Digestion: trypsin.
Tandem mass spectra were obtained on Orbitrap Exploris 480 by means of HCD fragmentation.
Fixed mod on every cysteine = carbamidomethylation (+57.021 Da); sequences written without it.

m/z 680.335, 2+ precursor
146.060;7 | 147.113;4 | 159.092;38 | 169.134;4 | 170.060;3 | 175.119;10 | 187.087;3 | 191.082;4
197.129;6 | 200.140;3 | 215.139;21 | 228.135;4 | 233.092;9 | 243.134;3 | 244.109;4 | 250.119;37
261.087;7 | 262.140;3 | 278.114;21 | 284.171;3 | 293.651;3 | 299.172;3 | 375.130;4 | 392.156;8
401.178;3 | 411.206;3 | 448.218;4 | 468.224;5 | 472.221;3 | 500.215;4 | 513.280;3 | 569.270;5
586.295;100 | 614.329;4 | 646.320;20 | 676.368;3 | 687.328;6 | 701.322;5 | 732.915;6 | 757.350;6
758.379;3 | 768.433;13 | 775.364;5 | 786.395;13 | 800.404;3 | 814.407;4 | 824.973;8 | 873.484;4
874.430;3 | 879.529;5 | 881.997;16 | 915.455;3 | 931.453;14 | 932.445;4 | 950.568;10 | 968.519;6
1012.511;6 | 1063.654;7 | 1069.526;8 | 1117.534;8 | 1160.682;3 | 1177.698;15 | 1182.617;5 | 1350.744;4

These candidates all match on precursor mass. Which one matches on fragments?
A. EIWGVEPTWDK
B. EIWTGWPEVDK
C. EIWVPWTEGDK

A, namely EIWGVEPTWDK. b and y ions that find a matching peak: 9 for A, 5 for B and 5 for C.

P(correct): 99%
Fragment annotation:
y1 147.113
y2 262.140
y3 448.218
y5 646.320
y6 775.364
y7 874.430
y8 931.453
y9 1117.534
b2 243.134
y6-H2O 757.350
b3-H2O 411.206
b4-H2O 468.224
a2 215.139
int. WGVE 472.221
int. PTWD 500.215
W immonium 159.092